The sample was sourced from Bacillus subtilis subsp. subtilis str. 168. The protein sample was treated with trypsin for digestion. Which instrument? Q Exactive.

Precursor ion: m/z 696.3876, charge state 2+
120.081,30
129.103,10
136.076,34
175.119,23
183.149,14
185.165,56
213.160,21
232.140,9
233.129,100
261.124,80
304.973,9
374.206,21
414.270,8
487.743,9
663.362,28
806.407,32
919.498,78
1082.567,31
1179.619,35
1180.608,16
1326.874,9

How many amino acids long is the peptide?
The peptide is 12 residues long.

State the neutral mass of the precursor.
The calculation (m/z − 1.00728) × 2 returns 1390.761 Da.

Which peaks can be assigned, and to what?
y1 (175.12), y6 (663.36), y7 (806.41), y8 (919.50), y9 (1082.57), y10 (1179.62), b2 (213.16), a2 (185.17), PY-CO internal (233.13), PY internal (261.12), LPY internal (374.21), immonium F (120.08), immonium Y (136.08)

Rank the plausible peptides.
  VLPYLE(+14.02)NGIGFR, probability 0.90

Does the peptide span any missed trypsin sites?
Missed sites: 0.